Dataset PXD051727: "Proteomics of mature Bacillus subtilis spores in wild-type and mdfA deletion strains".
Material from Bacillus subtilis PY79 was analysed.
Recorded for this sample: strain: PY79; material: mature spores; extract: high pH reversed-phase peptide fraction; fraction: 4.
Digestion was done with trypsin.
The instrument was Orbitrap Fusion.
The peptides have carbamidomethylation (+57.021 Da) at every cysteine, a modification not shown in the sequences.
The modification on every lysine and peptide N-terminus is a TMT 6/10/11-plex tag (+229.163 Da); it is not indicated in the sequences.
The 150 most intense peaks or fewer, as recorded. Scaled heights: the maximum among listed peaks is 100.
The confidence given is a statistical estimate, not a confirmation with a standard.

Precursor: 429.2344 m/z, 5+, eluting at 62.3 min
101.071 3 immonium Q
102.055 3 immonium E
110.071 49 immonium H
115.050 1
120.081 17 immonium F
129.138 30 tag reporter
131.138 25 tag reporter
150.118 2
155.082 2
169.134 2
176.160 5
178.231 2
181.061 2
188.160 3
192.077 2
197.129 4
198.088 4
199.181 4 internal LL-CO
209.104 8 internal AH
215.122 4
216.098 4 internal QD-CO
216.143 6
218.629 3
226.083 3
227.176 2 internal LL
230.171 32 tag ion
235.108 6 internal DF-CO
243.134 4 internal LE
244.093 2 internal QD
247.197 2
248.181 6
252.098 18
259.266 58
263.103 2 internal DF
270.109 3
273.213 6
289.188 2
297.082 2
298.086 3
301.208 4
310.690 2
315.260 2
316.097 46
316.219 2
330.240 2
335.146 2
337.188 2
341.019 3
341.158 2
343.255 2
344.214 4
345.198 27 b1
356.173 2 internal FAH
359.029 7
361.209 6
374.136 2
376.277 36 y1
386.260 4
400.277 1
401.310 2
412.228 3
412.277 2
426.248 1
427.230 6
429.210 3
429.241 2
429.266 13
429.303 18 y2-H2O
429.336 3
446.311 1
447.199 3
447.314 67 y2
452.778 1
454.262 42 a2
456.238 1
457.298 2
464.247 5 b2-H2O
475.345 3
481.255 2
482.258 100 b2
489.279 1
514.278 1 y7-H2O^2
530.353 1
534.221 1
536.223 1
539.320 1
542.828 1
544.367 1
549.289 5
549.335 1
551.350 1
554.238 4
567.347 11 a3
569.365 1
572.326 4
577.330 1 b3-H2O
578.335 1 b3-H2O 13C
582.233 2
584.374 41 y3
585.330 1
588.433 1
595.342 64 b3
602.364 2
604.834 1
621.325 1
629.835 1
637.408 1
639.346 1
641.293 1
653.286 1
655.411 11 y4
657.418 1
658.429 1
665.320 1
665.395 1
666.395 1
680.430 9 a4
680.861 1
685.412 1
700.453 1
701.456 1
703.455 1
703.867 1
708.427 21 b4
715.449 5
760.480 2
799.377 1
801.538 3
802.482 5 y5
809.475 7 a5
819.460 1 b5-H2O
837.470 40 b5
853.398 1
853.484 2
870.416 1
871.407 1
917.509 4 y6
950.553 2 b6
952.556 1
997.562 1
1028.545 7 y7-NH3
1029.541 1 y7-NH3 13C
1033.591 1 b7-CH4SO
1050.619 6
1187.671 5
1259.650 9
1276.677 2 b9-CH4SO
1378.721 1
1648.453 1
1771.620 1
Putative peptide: DHLLELM[Oxidation]QDFAHAK (0.99)
Mods: oxidation on M7
Elemental formula: C90[13C]8H154N22[15N]2O27S
Intensity explained: 67%
Bond coverage: 12 of 13
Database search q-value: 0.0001
Precursor neutral mass: 2141.136 Da
Order not fixed by the main ion series: M7-Q8